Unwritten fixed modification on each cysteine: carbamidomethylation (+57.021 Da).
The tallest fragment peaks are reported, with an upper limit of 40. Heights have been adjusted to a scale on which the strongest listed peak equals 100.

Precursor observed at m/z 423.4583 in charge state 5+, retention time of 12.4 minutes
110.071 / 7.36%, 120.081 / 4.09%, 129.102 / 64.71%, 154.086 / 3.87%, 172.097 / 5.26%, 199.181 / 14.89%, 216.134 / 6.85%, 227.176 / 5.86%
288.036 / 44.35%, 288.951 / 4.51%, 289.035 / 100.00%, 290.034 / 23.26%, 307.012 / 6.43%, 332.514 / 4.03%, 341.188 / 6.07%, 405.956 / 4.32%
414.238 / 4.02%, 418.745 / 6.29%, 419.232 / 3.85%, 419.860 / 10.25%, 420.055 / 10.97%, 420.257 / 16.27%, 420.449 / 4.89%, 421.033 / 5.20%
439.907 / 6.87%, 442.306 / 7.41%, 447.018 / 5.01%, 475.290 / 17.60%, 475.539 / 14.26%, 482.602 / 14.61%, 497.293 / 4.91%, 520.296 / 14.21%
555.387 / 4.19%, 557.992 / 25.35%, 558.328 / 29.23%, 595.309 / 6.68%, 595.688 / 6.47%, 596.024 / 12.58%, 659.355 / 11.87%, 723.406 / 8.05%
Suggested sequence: SKIIIIKKGHAKDSQRYK
Probability correct: 99%
Mass error: +0.9 ppm; Matched intensity: 49%; Bonds covered: 9 of 17; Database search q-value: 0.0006; Protein's organism: Homo sapiens; Observed mass: 2112.255 Da
Peak annotations: Imm-H = 110.071, y1-H2O = 129.102, b2 = 216.134, y8^3 = 332.514, y5^2 = 341.188, precursor-H2O^5 = 419.860, precursor-NH3^5 = 420.055, precursor-NH3^5 isotope = 420.257, y11^3 = 439.907, b4 = 442.306, y12^3 = 482.602, y13^3 = 520.296, b5 = 555.387, y14^3 = 557.992, y14^3 isotope = 558.328, y10^2 = 595.309, y15^3 = 595.688, y15^3 isotope = 596.024, y11^2 = 659.355, y12^2 = 723.406

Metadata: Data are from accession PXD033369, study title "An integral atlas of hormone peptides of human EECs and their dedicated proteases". Sample source (organism): Homo sapiens. Recorded for this sample: genotype: CPE knockout. There was no protease digestion in this experiment. Acquired on Orbitrap Exploris 480.